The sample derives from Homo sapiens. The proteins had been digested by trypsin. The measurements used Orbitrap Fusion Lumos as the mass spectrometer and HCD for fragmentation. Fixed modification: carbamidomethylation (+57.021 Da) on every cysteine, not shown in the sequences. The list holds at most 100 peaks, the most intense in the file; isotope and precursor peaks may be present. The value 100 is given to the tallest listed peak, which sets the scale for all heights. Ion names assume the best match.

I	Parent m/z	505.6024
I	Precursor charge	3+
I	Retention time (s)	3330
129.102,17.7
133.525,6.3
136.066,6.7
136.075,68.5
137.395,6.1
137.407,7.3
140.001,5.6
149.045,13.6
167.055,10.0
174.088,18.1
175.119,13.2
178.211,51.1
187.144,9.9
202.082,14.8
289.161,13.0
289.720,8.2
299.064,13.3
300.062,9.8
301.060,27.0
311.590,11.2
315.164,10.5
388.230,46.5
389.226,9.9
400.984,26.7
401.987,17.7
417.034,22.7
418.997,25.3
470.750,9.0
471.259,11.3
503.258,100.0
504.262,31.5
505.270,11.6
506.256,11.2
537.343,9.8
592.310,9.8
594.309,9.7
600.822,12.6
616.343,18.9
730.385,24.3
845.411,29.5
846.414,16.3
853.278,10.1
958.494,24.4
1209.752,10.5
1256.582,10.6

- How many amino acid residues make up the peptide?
  12 residues.

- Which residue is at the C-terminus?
  Arginine, i.e. R.

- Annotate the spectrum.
  - 175.119: y1
- 289.161: y2
- 388.230: y3
- 503.258: y4
- 616.343: y5
- 730.385: y6
- 845.411: y7
- 958.494: y8
- 600.822: y9++
- 202.082: b2
- 315.164: b3
- 470.750: y8-H2O++
- 592.310: y9-NH3++
- 174.088: a2
- 471.259: int K[GG]ID
- 504.262: y4 isotope
- 505.270: y4 2nd isotope
- 846.414: y7 isotope

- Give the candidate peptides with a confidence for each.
  NSLK[GG]IDNLDVNR
Chance of being right: 0.99

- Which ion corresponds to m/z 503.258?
  m/z 503.258 is y4: the last 4 residues (DVNR), charge 1+.

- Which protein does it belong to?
  PC4 and SFRS1-interacting protein (PSIP1, O75475), residues 361 to 372.

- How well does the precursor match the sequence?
  That is an error of +0.3 ppm, since the calculated m/z is 505.6022.

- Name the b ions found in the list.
  b2 and b3.